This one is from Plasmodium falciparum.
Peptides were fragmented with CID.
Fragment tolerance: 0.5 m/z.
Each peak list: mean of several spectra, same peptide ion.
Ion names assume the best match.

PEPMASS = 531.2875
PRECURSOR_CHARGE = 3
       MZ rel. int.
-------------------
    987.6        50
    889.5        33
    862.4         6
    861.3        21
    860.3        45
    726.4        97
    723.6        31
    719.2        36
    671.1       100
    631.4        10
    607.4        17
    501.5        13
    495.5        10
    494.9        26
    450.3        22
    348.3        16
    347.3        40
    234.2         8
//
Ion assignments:
| m/z | ion |
|---|---|
| 726.4 | y6 |
| 889.5 | y7 |
| 671.1 | y11²⁺ |
| 723.6 | b12²⁺ |
| 234.2 | b2-H2O |
| 347.3 | b3-H2O |
| 450.3 | a4 |
Proposed peptide: HNLIKPYSVYTEK - very likely
Modified residues: none | Molecular formula: C74H114N18O21 | Matched intensity: 57% | Cleavages seen: 4 of 12 | Order not shown by the fragments: H1-N2, L3-P6, S8-E12